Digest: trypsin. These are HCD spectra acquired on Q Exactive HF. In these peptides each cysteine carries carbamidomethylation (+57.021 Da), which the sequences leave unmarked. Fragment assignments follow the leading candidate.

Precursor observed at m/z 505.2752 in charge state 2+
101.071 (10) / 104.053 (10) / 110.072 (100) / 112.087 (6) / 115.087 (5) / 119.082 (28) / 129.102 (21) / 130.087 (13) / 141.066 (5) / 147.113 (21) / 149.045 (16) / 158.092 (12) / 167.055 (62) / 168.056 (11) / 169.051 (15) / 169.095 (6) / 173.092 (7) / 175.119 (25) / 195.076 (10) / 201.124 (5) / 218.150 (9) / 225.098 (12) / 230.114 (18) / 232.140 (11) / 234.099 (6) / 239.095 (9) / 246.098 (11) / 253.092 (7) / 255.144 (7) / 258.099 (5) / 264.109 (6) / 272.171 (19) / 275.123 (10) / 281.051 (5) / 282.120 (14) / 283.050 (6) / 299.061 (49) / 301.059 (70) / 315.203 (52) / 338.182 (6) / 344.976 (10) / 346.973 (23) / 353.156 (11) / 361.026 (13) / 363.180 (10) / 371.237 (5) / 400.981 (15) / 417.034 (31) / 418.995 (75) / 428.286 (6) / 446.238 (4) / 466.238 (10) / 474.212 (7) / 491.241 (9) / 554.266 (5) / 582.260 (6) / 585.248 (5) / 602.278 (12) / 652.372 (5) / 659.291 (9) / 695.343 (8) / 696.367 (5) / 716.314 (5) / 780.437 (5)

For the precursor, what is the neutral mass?
1008.536 Da, where the mass equals 2 times (m/z − 1.00728).

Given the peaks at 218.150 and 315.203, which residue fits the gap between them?
It works out to 97.053, which fits proline (P) (residue mass 97.053).

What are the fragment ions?
147.113 [y1+ +K]; 218.150 [y2+ +A]; 315.203 [y3+ +P]; 428.286 [y4+ +I]; 652.372 [y6+ +SH]; 780.437 [y7+ +Q]; 230.114 [b2+ +TQ]; 582.260 [b5+ +QSH]; 695.343 [b6+ +I]; 129.102 [y1-H2O+]; 130.087 [y1-NH3+]; 201.124 [y2-NH3+]; 446.238 [y8-NH3++]; 554.266 [a5+]; 338.182 [internal-SHI]; 353.156 [internal-QSH]; 466.238 [internal-QSHI]; 101.071 [immonium Q]; 110.072 [immonium H]

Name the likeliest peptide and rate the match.
TQQSHIPAK [very high, 99%]